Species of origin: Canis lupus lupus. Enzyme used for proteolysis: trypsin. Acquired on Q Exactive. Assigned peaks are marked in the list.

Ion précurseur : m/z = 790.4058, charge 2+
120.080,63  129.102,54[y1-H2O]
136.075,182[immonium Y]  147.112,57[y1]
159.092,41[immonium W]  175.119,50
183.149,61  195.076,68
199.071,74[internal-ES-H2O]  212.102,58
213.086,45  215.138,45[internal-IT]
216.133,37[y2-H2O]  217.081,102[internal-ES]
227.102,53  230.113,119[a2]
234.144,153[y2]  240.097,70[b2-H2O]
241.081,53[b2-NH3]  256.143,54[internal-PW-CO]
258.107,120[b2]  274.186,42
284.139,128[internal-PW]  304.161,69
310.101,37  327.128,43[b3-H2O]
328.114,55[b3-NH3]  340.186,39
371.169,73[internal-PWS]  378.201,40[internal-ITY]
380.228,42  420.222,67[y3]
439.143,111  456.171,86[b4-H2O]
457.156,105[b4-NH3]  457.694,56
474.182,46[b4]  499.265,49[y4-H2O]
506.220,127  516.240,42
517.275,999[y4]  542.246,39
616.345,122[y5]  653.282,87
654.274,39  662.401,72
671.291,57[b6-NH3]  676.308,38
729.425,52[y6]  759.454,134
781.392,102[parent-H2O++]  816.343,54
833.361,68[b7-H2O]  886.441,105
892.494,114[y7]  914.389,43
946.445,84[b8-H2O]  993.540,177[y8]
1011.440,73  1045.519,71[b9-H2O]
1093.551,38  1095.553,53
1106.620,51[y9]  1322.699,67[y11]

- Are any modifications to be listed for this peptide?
  No reportable modification.

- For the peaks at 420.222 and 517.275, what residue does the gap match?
  Delta = 97.053; match: proline (P) (residue mass 97.053).

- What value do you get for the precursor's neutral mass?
  1578.797 Da, obtained as 2 × (m/z − 1.00728).

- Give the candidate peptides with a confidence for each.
  QESEITYLVPWSK
ID confidence: 0.99

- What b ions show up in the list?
  b2 and b4.

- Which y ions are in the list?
  y1, y2, y3, y4, y5, y6, y7, y8, y9 and y11.

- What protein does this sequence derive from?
  NIPSNAP domain-containing protein (LOC481650, A0A8P0N5Q4), residues 281 to 293 (not unique: other genes encoding it, 2).